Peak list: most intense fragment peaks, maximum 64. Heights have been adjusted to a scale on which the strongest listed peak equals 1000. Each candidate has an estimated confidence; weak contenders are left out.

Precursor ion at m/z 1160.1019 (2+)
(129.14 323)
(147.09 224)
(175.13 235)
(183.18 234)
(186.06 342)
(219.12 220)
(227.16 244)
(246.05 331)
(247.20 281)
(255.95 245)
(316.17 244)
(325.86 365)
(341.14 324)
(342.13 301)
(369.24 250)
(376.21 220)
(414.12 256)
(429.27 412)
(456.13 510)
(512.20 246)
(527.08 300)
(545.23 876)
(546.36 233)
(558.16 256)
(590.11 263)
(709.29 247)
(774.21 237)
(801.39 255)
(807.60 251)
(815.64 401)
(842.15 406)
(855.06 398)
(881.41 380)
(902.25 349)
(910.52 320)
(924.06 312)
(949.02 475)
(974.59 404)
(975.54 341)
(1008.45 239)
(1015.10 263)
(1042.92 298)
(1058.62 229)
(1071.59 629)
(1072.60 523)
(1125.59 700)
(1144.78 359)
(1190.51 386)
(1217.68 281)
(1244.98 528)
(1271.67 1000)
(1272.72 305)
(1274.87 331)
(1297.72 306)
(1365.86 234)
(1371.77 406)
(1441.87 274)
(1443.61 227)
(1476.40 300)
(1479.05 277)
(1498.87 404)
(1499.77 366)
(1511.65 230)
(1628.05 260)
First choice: LDSASAFQ[+0.9840]GAVISPHYDSLLVK (70%) or LDSASAFQGAVISPHYDSLLVK with an M+1 precursor (25%)
The extra dalton could be deamidation or an isotope peak.
Annotated peaks, assuming the first:
147.09 → y1 +K
246.05 → y2 +V
974.59 → y8
1071.59 → y9 +P
1271.67 → y11 +IS
1441.87 → y13 +AV
1498.87 → y14 +G
1628.05 → y15 +Q[+0.9840]
316.17 → b3 +LDS
545.23 → b6 +ASA
129.14 → y1-H2O
341.14 → y3-H2O
369.24 → b4-H2O
456.13 → b5-H2O
527.08 → b6-H2O
546.36 → b6 isotope
1072.60 → y9 isotope
1272.72 → y11 isotope
1499.77 → y14 isotope

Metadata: Species sampled: Xenopus laevis. The sample: material: egg extract; extract: biotinylated H3.3 N-terminal tail peptide pull-down, streptavidin beads. The proteins underwent trypsin digestion. Data were collected with HCD fragmentation on Orbitrap Fusion. MS2 resolution: low (0.5 m/z tolerance).